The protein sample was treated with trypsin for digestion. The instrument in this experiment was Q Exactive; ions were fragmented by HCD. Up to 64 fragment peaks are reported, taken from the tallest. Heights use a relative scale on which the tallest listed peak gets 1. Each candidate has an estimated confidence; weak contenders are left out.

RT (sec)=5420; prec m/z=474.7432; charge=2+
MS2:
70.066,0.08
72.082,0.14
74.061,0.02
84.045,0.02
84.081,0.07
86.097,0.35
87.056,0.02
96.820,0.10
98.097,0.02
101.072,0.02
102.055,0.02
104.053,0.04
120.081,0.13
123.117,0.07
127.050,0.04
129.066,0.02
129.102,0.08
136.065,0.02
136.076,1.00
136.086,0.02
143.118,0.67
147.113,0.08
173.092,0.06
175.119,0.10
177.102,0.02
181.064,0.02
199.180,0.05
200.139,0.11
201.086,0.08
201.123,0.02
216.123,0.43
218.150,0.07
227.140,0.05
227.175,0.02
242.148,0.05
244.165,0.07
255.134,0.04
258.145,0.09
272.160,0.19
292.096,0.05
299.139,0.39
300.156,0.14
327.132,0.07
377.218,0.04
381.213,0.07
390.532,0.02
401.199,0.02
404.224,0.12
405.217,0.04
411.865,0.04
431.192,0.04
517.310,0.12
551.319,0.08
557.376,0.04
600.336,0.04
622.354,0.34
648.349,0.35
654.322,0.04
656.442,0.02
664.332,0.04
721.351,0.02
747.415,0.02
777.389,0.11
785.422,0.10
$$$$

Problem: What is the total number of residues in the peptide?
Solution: 8 residues long.

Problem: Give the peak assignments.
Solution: 147.113: y1 | 218.150: y2 | 381.213: y3 | 551.319: y5 | 622.354: y6 | 785.422: y7 | 327.132: b2 | 129.102: y1-H2O | 200.139: y2-H2O | 201.123: y2-NH3 | 299.139: a2 | 242.148: int(AGL) | 84.081: imm(K-NH3) | 86.097: imm(L/I) | 136.076: imm(Y)

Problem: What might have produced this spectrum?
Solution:
* YYAGLYAK	0.99